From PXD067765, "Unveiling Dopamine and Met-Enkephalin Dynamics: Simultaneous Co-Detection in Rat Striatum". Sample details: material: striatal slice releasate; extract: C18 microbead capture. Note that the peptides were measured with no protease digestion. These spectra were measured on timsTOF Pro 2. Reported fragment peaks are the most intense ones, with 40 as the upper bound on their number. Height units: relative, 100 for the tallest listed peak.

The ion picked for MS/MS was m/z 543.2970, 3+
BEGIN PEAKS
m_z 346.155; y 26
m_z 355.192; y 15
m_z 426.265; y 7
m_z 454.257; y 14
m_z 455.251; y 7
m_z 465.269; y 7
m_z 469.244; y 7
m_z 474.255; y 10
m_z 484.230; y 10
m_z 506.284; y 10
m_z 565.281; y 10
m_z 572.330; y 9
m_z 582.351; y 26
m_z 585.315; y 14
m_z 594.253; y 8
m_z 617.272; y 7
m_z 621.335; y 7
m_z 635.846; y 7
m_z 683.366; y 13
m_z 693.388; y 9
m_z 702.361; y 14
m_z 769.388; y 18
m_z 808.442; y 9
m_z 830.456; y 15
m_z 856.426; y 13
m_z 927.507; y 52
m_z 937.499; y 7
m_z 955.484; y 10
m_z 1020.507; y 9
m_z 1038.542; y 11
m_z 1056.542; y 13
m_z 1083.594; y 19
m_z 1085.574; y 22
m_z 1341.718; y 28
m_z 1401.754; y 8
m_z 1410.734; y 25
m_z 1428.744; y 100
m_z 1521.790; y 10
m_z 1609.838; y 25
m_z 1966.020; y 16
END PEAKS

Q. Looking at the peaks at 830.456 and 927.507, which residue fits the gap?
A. That is a gap of 97.051, so it matches proline (P) (residue mass 97.053).

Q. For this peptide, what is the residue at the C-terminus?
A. That is threonine (T).

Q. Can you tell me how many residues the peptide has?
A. Number of residues: 15.

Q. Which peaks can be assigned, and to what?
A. 346.155 y3, 474.255 y4, 702.361 y6, 830.456 y7, 927.507 y8, 1056.542 y9, 585.315 y10²⁺, 635.846 y11²⁺, 1341.718 y12, 1428.744 y13, 572.330 b6, 1410.734 y13-H2O, 683.366 b7-H2O, 455.251 b9-NH3²⁺, 1038.542 b10-NH3, 355.192 int. EPK, 454.257 int. PKEV, 484.230 int. EPKE, 582.351 int. PKEVK

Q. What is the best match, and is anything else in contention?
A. AKSATIEPKEVKPET 99%